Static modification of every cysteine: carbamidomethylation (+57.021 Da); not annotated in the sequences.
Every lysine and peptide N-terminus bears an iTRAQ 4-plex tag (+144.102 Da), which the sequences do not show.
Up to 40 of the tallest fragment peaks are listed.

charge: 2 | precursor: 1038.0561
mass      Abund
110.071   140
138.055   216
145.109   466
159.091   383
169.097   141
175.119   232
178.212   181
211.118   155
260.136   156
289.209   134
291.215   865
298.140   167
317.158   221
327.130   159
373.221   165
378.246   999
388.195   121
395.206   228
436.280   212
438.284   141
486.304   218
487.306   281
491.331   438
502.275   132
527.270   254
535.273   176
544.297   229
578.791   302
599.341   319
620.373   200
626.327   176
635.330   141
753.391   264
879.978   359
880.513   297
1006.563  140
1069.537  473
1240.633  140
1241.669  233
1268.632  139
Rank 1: GDARPAEIDSLWEISK 99%
Mods: only the fixed ones | Theoretical neutral mass: 2074.0939 Da | Precursor error: +1.8 ppm | Matched intensity: 60% | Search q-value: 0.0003 | From protein: NADH dehydrogenase [ubiquinone] flavoprotein 1, mitochondrial (Ndufv1, Q91YT0) | Neutral mass: 2074.098 Da
What each peak is:
145.11  whole tag
159.09  imm. W
169.10  internal PA
291.22  y1
298.14  internal PAE
317.16  b2
378.25  y2
388.20  b3
491.33  y3
527.27  b4-NH3
535.27  b9 2+
544.30  b4
578.79  b10 2+
620.37  y4
626.33  b11-H2O 2+
635.33  b11 2+
879.98  y14 2+
1006.56  y7
1069.54  b9

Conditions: Sample origin: Mus musculus. Sample conditions: material: sperm; itraq mix: Cmtm4 knockout and wild type. Protease for the digest: trypsin. Note that the instrument was Q Exactive.